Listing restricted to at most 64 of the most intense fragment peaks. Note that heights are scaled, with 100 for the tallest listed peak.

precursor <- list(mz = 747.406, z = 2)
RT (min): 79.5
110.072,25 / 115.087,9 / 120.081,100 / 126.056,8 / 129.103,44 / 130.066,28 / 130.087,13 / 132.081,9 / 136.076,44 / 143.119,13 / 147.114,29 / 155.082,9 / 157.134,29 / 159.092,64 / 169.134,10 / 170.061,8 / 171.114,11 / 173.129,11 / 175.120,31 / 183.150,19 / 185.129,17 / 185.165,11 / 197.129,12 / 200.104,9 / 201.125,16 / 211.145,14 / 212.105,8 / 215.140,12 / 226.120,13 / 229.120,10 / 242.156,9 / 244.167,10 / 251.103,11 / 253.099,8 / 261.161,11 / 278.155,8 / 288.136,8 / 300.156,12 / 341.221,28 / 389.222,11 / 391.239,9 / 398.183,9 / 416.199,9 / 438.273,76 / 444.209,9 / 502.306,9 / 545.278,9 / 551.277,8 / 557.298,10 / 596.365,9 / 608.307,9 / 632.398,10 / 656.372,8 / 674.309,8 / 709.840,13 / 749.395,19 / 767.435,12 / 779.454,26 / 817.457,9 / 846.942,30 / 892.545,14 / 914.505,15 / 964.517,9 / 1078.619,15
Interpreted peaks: 120.08 = immonium F, 129.10 = y1-18, 130.09 = y1-17, 147.11 = y1, 159.09 = immonium W, 278.16 = y2, 288.14 = b2, 389.22 = int(FLQ), 391.24 = y3, 398.18 = b3-18, 416.20 = b3, 502.31 = int(IFLQ), 779.45 = y6, 892.55 = y7, 1078.62 = y8
Sequence: WTQWIFLQLMK [0.90]
PTMs: none; Chemical formula: C74H108N16O15S; Calculated monoisotopic mass: 1492.7901 Da; Matched intensity: 33%; Bonds covered: 7 of 10; Observed mass: 1492.797 Da
Apparently also in the isolation window: ALDSGIVAQAALDVFTVEPPPK, charge 3, m/z 746.74; its peaks: 185.13 = b2, 244.17 = y2, 300.16 = b3, 341.22 = y3, 438.27 = y4, 444.21 = b5, 557.30 = b6, 767.44 = y7, 914.51 = y8

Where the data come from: Proteins were digested with trypsin. For these spectra the fragmentation method was HCD.